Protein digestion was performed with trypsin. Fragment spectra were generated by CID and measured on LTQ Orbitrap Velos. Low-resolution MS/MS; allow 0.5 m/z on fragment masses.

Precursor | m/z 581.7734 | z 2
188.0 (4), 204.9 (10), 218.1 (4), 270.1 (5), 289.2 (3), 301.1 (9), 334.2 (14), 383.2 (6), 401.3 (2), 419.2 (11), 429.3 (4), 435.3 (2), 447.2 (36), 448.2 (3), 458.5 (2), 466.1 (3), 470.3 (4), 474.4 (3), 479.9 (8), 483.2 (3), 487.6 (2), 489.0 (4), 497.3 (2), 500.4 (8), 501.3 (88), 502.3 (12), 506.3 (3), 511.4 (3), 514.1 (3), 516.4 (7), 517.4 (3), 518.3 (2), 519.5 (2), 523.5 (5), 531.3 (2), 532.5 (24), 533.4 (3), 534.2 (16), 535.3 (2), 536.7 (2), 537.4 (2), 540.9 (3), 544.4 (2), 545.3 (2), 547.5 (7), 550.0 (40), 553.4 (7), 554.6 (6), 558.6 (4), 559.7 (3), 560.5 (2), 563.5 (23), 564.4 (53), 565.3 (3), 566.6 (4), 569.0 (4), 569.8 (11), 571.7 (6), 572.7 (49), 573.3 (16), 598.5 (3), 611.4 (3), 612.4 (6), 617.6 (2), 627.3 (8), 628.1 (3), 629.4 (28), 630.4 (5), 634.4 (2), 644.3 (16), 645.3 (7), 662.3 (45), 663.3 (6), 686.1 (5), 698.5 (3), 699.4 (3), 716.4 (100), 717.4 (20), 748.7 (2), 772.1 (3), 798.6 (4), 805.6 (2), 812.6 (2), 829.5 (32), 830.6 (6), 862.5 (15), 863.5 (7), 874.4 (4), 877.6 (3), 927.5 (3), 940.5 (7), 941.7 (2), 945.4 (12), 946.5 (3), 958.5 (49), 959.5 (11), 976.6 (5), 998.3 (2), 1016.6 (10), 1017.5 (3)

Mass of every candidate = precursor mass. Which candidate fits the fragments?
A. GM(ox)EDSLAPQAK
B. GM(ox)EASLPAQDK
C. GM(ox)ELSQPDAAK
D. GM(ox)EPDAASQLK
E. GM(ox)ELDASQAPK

C, which is GM(ox)ELSQPDAAK. Count the b and y ions that match: 11 for A, 8 for B, 17 for C, 8 for D and 10 for E.

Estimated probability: 0.99
Interpreted peaks: 289.2 -> y3 | 334.2 -> b3 | 419.2 -> a4 | 429.3 -> b4-H2O | 447.2 -> b4 | 448.2 -> b4 iso1 | 501.3 -> y5 | 502.3 -> y5 iso1 | 534.2 -> b5 | 535.3 -> b5 iso1 | 572.7 -> parent-H2O++ | 611.4 -> y6-H2O | 612.4 -> y6-NH3 | 629.4 -> y6 | 630.4 -> y6 iso1 | 644.3 -> b6-H2O | 662.3 -> b6 | 663.3 -> b6 iso1 | 699.4 -> y7-NH3 | 716.4 -> y7 | 717.4 -> y7 iso1 | 829.5 -> y8 | 830.6 -> y8 iso1 | 874.4 -> b8 | 927.5 -> b9-H2O | 940.5 -> y9-H2O | 941.7 -> y9-H2O iso1 | 945.4 -> b9 | 946.5 -> b9 iso1 | 958.5 -> y9 | 959.5 -> y9 iso1 | 1016.6 -> b10 | 1017.5 -> b10 iso1